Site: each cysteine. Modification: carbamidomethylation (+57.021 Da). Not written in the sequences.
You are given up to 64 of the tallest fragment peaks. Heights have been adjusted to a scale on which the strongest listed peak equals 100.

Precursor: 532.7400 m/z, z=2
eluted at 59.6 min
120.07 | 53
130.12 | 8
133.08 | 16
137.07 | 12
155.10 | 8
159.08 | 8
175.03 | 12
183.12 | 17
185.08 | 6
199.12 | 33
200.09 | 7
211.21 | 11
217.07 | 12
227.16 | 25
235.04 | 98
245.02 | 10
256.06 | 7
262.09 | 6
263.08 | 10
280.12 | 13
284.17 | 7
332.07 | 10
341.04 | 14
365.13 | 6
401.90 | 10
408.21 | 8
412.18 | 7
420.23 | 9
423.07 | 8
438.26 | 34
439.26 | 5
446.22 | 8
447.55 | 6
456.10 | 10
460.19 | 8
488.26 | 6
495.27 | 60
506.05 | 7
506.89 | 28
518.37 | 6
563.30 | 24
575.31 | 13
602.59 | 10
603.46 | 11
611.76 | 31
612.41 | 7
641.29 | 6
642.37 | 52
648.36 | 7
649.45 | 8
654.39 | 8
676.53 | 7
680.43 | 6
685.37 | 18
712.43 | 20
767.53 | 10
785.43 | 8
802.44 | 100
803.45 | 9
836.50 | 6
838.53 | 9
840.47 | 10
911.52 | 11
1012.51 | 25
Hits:
* DFCFGPWK[+8.0142] (prob. 99%)
PTMs: a heavy SILAC label on K8
Formula: C45[13C]6H65N9[15N]2O12S
Calculated monoisotopic mass: 1063.4677 Da
Precursor error: -2.1 ppm
Matched intensity: 47%
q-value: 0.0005
Protein: TIP41-like protein (TIPRL, O75663)
Location: 12-19
Organism: Homo sapiens
Peaks accounted for: y1 (155.10), y3 (438.26), y4 (495.27), y5 (642.37), y6 (802.44), y6(2+) (401.90), b2 (263.08), b3 (423.07), y1-18 (137.07), y3-18 (420.23), y6-17 (785.43), b2-18 (245.02), a2 (235.04), imm. F (120.07), imm. W (159.08), y3+i (439.26), y6+i (803.45)

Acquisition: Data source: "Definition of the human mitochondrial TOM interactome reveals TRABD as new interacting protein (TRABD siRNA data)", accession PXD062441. Sampled organism(s): Homo sapiens. Experimental condition: strain: HEK293 Flp-In T-REx; material: whole cell lysate; medium: SILAC DMEM high glucose with 10% dialyzed FBS; time: 72 h after siRNA transfection; silac mix: TRABD siRNA versus non-targeting siRNA. Peptides were produced with trypsin as the protease. The peptide ions were fragmented by HCD; the mass spectrometer was Orbitrap Ascend. The fragment scans are low resolution (about ±0.5 m/z).